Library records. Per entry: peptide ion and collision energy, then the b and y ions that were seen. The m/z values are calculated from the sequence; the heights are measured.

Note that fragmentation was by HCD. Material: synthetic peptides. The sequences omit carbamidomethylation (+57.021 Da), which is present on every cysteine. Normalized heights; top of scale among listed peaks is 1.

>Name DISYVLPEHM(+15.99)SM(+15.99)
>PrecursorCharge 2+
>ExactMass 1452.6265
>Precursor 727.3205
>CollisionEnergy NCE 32
166.053 / 0.03 <y1>
229.118 / 0.33 <b2>
253.085 / 0.02 <y2>
316.150 / 0.28 <b3>
382.141 / 0.04 <y6(2+)>
400.121 / 0.05 <y3>
438.683 / 0.02 <y7(2+)>
479.214 / 0.13 <b4>
537.180 / 0.24 <y4>
578.282 / 0.14 <b5>
666.222 / 0.03 <y5>
691.366 / 0.01 <b6>
763.275 / 1.00 <y6>
876.359 / 0.42 <y7>
975.427 / 0.17 <y8>
1138.491 / 0.04 <y9>
1225.523 / 0.07 <y10>

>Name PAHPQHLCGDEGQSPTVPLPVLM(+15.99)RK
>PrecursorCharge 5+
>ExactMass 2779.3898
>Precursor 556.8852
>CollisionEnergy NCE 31
147.113 / 0.18 <y1>
169.097 / 0.08 <b2>
306.156 / 0.30 <b3>
323.869 / 0.04 <y8(3+)>
334.667 / 0.07 <b6(2+)>
371.835 / 0.06 <b10(3+)>
380.231 / 0.68 <y6(2+)>
391.209 / 0.05 <b7(2+)>
414.849 / 0.04 <b11(3+)>
422.925 / 0.41 <y11(3+)>
433.856 / 0.05 <b12(3+)>
436.773 / 0.07 <y7(2+)>
450.249 / 0.06 <y3>
451.936 / 0.06 <y12(3+)>
471.224 / 0.11 <b8(2+)>
485.299 / 1.00 <y8(2+)>
499.735 / 0.05 <b9(2+)>
505.553 / 0.05 <b14(3+)>
531.267 / 0.08 <b5>
534.834 / 0.25 <y9(2+)>
556.643 / 0.15 <y15(3+)>
563.333 / 0.25 <y4>
585.357 / 0.12 <y10(2+)>
621.770 / 0.57 <b11(2+)>
633.884 / 0.75 <y11(2+)>
650.280 / 0.72 <b12(2+)>
662.402 / 0.14 <y5>
668.326 / 0.19 <b6>
677.400 / 0.17 <y12(2+)>
714.310 / 0.48 <b13(2+)>
741.429 / 0.04 <y13(2+)>
757.826 / 0.13 <b14(2+)>
759.455 / 0.76 <y6>
781.410 / 0.13 <b7>
872.539 / 0.05 <y7>
941.441 / 0.06 <b8>
969.591 / 0.77 <y8>
1113.489 / 0.04 <b10>

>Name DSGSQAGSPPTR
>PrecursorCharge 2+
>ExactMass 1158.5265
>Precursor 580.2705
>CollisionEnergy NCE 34
175.119 / 0.19 <y1>
203.066 / 0.10 <b2>
260.088 / 0.08 <b3>
347.120 / 0.09 <b4>
470.272 / 0.65 <y4>
546.215 / 0.11 <b6>
557.304 / 0.19 <y5>
614.326 / 1.00 <y6>
685.363 / 0.65 <y7>
813.421 / 0.23 <y8>
957.475 / 0.12 <y10>

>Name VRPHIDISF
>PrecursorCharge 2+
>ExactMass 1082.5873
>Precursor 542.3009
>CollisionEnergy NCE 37
166.086 / 0.37 <y1>
245.648 / 0.07 <b4(2+)>
253.118 / 0.17 <y2>
256.177 / 0.11 <b2>
302.190 / 0.04 <b5(2+)>
359.703 / 1.00 <b6(2+)>
416.245 / 0.03 <b7(2+)>
459.761 / 0.04 <b8(2+)>
490.288 / 0.35 <b4>
603.373 / 0.08 <b5>
718.399 / 0.60 <b6>
831.484 / 0.05 <b7>
918.516 / 0.02 <b8>

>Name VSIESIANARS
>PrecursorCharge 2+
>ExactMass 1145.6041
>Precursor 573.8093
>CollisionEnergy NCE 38
106.050 / 0.01 <y1>
187.108 / 0.42 <b2>
259.638 / 0.01 <y5(2+)>
262.151 / 0.06 <y2>
300.192 / 0.04 <b3>
333.188 / 0.12 <y3>
424.217 / 0.01 <y8(2+)>
429.234 / 0.04 <b4>
447.231 / 0.25 <y4>
516.266 / 0.01 <b5>
518.268 / 0.77 <y5>
631.352 / 0.37 <y6>
700.388 / 0.03 <b7>
718.384 / 1.00 <y7>
847.427 / 0.84 <y8>
960.511 / 0.22 <y9>
1047.543 / 0.23 <y10>

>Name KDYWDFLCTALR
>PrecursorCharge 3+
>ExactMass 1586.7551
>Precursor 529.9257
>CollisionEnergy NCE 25
175.119 / 0.04 <y1>
180.124 / 0.01 <y3(2+)>
230.648 / 0.03 <y4(2+)>
244.129 / 0.01 <b2>
288.203 / 0.06 <y2>
297.140 / 0.01 <b4(2+)>
310.663 / 0.23 <y5(2+)>
354.653 / 0.02 <b5(2+)>
359.240 / 0.15 <y3>
367.205 / 0.08 <y6(2+)>
407.193 / 0.02 <b3>
428.187 / 0.03 <b6(2+)>
440.739 / 0.02 <y7(2+)>
460.288 / 0.52 <y4>
484.729 / 0.04 <b7(2+)>
498.253 / 0.01 <y8(2+)>
564.745 / 0.01 <b8(2+)>
591.292 / 0.01 <y9(2+)>
593.272 / 0.03 <b4>
615.268 / 0.01 <b9(2+)>
620.318 / 1.00 <y5>
708.299 / 0.36 <b5>
733.403 / 0.14 <y6>
855.367 / 0.63 <b6>
880.471 / 0.02 <y7>
968.451 / 0.16 <b7>
995.498 / 0.01 <y8>
1128.482 / 0.02 <b8>
1181.577 / 0.01 <y9>
1229.530 / 0.01 <b9>
1300.567 / 0.01 <b10>

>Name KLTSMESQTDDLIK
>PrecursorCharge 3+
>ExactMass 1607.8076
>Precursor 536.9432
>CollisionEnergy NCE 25
147.113 / 0.38 <y1>
187.144 / 0.08 <y3(2+)>
242.186 / 0.09 <b2>
260.197 / 0.11 <y2>
345.678 / 0.07 <b6(2+)>
352.695 / 0.14 <y6(2+)>
373.281 / 0.05 <y3>
389.194 / 0.10 <b7(2+)>
416.724 / 0.07 <y7(2+)>
430.266 / 0.12 <b4>
460.240 / 0.10 <y8(2+)>
503.747 / 0.05 <b9(2+)>
561.307 / 0.43 <b5>
603.335 / 0.30 <y5>
675.316 / 0.04 <b12(2+)>
690.349 / 0.53 <b6>
704.383 / 1.00 <y6>
740.864 / 0.04 <y13(2+)>
777.381 / 0.15 <b7>
832.441 / 0.20 <y7>
905.440 / 0.11 <b8>
919.473 / 0.19 <y8>